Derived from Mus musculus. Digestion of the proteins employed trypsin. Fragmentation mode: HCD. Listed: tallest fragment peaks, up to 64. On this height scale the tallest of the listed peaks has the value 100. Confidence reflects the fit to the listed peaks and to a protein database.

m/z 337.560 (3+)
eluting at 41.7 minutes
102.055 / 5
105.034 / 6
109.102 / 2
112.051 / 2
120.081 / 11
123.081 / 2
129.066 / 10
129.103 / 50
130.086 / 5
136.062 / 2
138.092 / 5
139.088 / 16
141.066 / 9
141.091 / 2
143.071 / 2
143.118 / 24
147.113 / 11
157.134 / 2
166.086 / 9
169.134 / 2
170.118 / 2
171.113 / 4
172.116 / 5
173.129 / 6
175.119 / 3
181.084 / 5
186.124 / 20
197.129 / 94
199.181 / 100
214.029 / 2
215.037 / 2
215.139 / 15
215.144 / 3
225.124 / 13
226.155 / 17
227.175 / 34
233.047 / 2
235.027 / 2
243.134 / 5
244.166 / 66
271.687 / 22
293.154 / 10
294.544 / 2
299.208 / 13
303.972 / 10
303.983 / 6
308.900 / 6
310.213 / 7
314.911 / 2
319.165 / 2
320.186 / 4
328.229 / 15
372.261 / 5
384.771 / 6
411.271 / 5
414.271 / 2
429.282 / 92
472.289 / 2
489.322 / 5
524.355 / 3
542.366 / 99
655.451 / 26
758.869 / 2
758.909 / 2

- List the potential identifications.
    ELILLGKPK, probability 99%

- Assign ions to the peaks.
  102.055: a1
129.103: y1-18
130.086: y1-17
143.118: internal LG-28
147.113: y1
171.113: internal LG
186.124: internal GK
199.181: internal LI-28
215.139: a2
215.144: y4^2+
225.124: b2-18
226.155: y2-18
227.175: internal LI
243.134: b2
244.166: y2
271.687: y5^2+
294.544: y8^3+
299.208: internal LGK
328.229: y6^2+
372.261: y3
384.771: y7^2+
411.271: y4-18
429.282: y4
542.366: y5
655.451: y6